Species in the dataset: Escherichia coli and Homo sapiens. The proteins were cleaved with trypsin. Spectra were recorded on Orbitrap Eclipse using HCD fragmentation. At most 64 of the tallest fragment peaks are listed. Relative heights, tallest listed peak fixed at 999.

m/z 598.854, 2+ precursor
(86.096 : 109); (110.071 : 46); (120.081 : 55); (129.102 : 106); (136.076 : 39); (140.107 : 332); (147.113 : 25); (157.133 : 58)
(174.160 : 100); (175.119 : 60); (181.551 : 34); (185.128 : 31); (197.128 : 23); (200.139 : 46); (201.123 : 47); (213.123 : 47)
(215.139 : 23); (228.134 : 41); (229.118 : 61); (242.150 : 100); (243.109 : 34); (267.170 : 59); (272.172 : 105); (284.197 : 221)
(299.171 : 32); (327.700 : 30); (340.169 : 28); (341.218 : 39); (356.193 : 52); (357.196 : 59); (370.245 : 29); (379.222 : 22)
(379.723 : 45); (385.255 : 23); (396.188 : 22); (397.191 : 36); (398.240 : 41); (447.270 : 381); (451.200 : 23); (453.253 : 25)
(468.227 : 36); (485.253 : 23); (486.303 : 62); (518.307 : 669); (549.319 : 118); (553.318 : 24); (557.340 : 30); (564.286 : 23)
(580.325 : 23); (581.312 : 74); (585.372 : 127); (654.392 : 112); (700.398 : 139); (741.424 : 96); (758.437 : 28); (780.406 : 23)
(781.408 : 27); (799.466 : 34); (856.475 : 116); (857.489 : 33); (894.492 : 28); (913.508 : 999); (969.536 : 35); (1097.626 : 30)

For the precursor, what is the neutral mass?
1195.693 Da, where the mass equals 2 times (m/z − 1.00728).

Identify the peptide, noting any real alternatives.
- VK(+56.03)GGVDVTLPR (strong, 90%)

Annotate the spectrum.
175.119 y1
272.172 y2
385.255 y3
486.303 y4
585.372 y5
700.398 y6
799.466 y7
913.508 y9
1097.626 y10
549.319 y10^2+
284.197 b2
341.218 b3
398.240 b4
267.170 b2-NH3
370.245 a4
197.128 internal TL-H2O
201.123 internal VT
215.139 internal TL
242.150 internal K(+56.03)G
299.171 internal K(+56.03)GG
86.096 imm L/I

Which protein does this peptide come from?
Neuroblast differentiation-associated protein AHNAK (AHNAK, Q09666, Homo sapiens), residues 583 to 593.